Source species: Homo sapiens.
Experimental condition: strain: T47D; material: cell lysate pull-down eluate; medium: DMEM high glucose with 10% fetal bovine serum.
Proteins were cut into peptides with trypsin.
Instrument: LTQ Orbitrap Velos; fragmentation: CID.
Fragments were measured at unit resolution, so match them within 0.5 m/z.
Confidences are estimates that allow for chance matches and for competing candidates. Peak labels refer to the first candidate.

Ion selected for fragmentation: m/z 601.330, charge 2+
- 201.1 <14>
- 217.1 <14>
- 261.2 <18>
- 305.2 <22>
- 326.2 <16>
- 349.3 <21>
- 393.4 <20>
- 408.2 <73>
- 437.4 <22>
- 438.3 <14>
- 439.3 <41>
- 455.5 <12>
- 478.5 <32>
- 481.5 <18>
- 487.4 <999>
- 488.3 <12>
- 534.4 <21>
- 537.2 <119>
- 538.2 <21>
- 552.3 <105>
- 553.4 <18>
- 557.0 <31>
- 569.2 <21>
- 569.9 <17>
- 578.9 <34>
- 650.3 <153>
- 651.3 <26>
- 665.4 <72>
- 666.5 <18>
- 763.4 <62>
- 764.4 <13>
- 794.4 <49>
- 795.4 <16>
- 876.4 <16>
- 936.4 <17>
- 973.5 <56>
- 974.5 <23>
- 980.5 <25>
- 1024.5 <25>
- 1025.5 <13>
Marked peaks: 408.2 -> y3+ +NM[+15.9949]K, 537.2 -> y4+ +E, 650.3 -> y5+ +I, 763.4 -> y6+ +L, 973.5 -> y8+ +PL, 487.4 -> y8++, 326.2 -> b3+ +DLP, 439.3 -> b4+ +L, 552.3 -> b5+ +L, 665.4 -> b6+ +I, 794.4 -> b7+ +E, 534.4 -> b5-H2O+, 201.1 -> a2+, 538.2 -> y4+ 13C, 553.4 -> b5+ 13C, 651.3 -> y5+ 13C, 666.5 -> b6+ 13C, 764.4 -> y6+ 13C, 795.4 -> b7+ 13C, 974.5 -> y8+ 13C
Assignment: DLPLLIENM[+15.9949]K
P(correct): 0.99
PTMs: oxidation on M9
Calculated mass: 1200.6424 Da
Explained intensity: 83%
Cleavages seen: 6 of 9
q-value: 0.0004
Protein: Anterior gradient protein 3 (AGR3, Q8TD06)
Location: 147-156